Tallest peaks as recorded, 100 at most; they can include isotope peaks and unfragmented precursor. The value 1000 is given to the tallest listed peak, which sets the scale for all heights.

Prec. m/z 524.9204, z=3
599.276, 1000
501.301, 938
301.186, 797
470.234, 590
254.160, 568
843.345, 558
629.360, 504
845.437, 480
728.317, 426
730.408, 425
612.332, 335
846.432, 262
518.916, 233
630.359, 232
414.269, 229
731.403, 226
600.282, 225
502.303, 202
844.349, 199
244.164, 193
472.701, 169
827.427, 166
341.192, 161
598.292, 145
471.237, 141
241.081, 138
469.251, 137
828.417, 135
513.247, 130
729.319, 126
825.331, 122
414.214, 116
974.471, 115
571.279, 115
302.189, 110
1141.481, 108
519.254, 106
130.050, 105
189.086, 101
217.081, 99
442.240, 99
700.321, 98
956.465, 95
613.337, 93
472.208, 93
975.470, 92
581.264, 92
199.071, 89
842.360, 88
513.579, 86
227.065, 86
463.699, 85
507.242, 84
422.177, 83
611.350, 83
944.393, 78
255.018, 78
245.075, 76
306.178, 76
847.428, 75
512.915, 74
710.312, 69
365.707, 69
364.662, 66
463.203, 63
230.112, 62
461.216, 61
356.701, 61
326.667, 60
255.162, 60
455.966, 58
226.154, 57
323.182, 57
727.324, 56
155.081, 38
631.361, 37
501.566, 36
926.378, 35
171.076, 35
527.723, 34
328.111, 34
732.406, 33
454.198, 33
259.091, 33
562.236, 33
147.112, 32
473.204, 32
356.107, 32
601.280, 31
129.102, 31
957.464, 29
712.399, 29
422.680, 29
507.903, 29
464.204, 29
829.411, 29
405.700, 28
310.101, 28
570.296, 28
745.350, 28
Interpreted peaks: y1 +K 147.112; y2 +P 244.164; y3 +G 301.186; y4 +I 414.269; y5 +S 501.301; y6 +Q 629.360; y7 +T 730.408; y7^2 365.707; y8 +D 845.437; y9 +E 974.471; b2 +RP 254.160; b3 +S 341.192; b4 +Q(+0.98) 470.234; b5 +E 599.276; b6 +E 728.317; b6^2 364.662; b7 +D 843.345; b7^2 422.177; b8 +T 944.393; b8^2 472.701; y1-H2O 129.102; y2-H2O 226.154; y6-H2O 611.350; y6-NH3 612.332; y6-H2O^2 306.178; y7-H2O 712.399; y7-H2O^2 356.701; y8-H2O 827.427; y8-H2O^2 414.214; y9-H2O 956.465; b3-H2O 323.182; b5-H2O 581.264; b6-H2O 710.312; b7-H2O 825.331; b8-H2O 926.378; b8-H2O^2 463.699; b9-H2O^2 527.723; b10-H2O 1141.481; a4 442.240; a5 571.279; a6 700.321; parent-H2O^3 518.916; internal-GP 155.081; internal-SQ(+0.98)-CO 189.086; internal-SQ(+0.98)-H2O 199.071; internal-SQ(+0.98) 217.081; internal-ED-H2O 227.065; internal-TQ 230.112; internal-Q(+0.98)E-H2O 241.081; internal-ED 245.075; internal-Q(+0.98)E 259.091; b2 iso1 255.162; y3 iso1 302.189; b7^2 iso1 422.680; b8-H2O^2 iso1 464.204; b4 iso1 471.237; b8^2 iso1 473.204; y5 iso1 502.303; parent-H2O^3 iso1 519.254; b5 iso1 600.282; b5 iso2 601.280; y6-NH3 iso1 613.337; y6 iso1 630.359; y6 iso2 631.361; b6 iso1 729.319; b7 iso1 844.349; y9-H2O iso1 957.464; y9 iso1 975.470
Best candidate: RPSQ(+0.98)EEDTQSIGPK (99%)
Molecular formula: C64H105N19O27
Explained intensity: 83%
Cleavages seen: 12 of 13
Species: Homo sapiens
Precursor neutral mass: 1571.739 Da
Order not shown by the fragments: R1-P2

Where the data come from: The sample was prepared from Homo sapiens. Proteins were digested with trypsin. Fragmentation by HCD.